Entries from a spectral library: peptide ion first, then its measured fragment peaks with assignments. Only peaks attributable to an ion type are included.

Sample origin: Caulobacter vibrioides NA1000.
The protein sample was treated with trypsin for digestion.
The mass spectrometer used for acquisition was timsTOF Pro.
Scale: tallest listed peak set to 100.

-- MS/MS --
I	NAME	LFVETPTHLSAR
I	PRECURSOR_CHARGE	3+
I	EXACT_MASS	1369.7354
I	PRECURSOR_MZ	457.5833
#m/e I Annotation
229.1184 4 int VE
233.1636 24 a2
247.1438 5 int FV
292.1676 7 y5++
330.1635 4 int VET
333.1894 16 y3
428.2590 5 y4-H2O
441.7472 23 y8++
442.2470 23 y8++ isotope
446.2706 18 y4
477.2347 7 int FVET
497.2586 6 y9-H2O++
555.8013 4 y10++
556.3016 6 y10++ isotope
583.3341 28 y5
629.3320 9 y11++
667.3538 6 y6-NH3
684.3759 30 y6
764.3986 7 y7-NH3
781.4305 100 y7
882.4697 9 y8
1011.5150 33 y9
Probability correct: 0.99

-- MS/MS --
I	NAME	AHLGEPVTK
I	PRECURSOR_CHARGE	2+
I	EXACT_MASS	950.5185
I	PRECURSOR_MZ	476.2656
#m/e I Annotation
209.1002 9 b2
230.1473 2 y2-H2O
248.1592 14 y2
251.1498 2 int HL
280.1646 2 int PVT-H2O
298.1741 3 int PVT
300.1513 2 int LGE
303.1535 2 b6++
304.1754 2 b3-H2O
322.1845 20 b3
347.2273 1 y3
379.2065 2 b4
397.2048 4 int LGEP
426.2658 4 y4-H2O
437.2115 6 int HLGE
444.2790 38 y4
467.2563 2 parent-H2O++
480.2553 2 a5
508.2498 37 b5
555.3121 4 y5-H2O
573.3209 4 y5
605.3015 8 b6
612.3369 3 y6-H2O
630.3434 65 y6
676.3741 4 a7
686.3549 2 b7-H2O
704.3711 15 b7
725.4186 2 y7-H2O
743.4274 100 y7
787.4070 4 b8-H2O
805.4182 4 b8
862.4734 5 y8-H2O
880.4865 50 y8
951.5226 76 parent
Probability correct: 0.99

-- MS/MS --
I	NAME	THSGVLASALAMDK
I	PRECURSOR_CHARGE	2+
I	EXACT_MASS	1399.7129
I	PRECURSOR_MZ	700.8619
#m/e I Annotation
239.1109 15 b2
464.2150 6 y4
469.2533 3 b10++
482.2299 4 b5
504.7727 4 b11++
648.3427 4 y6
650.3321 12 y13++
650.8354 14 y13++ isotope
691.8569 14 parent-H2O++
735.3680 13 y7
788.4030 6 y8-H2O
806.4045 18 y8
824.4192 10 b9
919.4970 2 y9
1018.5529 3 y10
1075.5668 3 y11
1162.6156 13 y12
1400.7168 100 parent
Probability correct: 0.99

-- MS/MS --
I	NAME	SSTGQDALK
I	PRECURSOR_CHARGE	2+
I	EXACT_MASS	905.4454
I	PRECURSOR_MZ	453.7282
#m/e I Annotation
260.1943 4 y2
287.1334 4 int TGQ
331.2352 18 y3
401.2051 10 y8-H2O++
429.2363 7 y4-NH3
446.2581 10 y4
574.3115 29 y5
631.3410 100 y6
732.3867 94 y7
819.4243 9 y8
Probability correct: 0.99

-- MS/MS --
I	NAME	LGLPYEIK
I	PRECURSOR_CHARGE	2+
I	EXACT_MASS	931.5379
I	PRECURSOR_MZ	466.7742
#m/e I Annotation
260.1943 4 y2
284.1921 2 b3
325.1761 3 y5++
371.2272 6 y3-H2O
389.2390 6 y3
390.1630 20 int PYE
431.2298 2 int GLPY
503.2514 7 int LPYE
544.3035 3 b5
552.3008 19 y4
649.3549 100 y5
673.3550 8 b6
744.4249 2 y6-H2O
762.4390 12 y6
819.4577 34 y7
Probability correct: 0.95
Close rivals: LGLPYELK (confidence 0.05)

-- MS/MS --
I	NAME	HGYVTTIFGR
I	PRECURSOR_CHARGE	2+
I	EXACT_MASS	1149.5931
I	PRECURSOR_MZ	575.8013
#m/e I Annotation
340.1356 3 b3-H2O
358.1500 8 b3
362.1781 3 y3-NH3
429.2188 2 a4
457.2171 2 b4
492.2887 1 y4
566.8008 1 parent-H2O++
694.3917 6 y6
793.4536 14 y7
956.5125 9 y8
1013.5328 16 y9
1150.5952 100 parent
Probability correct: 0.99